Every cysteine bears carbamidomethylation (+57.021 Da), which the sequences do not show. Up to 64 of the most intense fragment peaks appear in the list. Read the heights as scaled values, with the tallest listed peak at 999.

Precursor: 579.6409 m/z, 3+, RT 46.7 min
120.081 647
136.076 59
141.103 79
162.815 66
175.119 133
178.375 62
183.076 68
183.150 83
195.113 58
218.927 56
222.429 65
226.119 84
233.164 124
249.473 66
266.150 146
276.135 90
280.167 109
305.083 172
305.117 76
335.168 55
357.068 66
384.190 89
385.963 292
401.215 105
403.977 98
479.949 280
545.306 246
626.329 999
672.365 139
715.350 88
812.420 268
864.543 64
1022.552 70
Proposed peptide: SSFQPPAPISVPQPER - fairly confident, 90%
Mods: none
Chemical formula: C78H121N21O24
Mass error: +6.6 ppm
Cleavages seen: 5 of 15
Taxon: Sordaria macrospora
Measured neutral mass: 1735.901 Da
Peaks accounted for: 175.12 y1, 401.22 y3, 626.33 y5, 812.42 y7, 1022.55 y9, 715.35 b7, 384.19 y3-NH3, 195.11 int PP, 226.12 int QP, 266.15 int PPA, 276.14 int FQ, 120.08 imm F

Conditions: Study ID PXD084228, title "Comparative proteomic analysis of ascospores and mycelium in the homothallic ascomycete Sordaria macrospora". The biological source of the sample is Sordaria macrospora. Conditions of this sample: genotype: wild type; medium: SWG medium. enzyme=trypsin. Spectra were acquired by HCD fragmentation; the instrument was Q Exactive HF.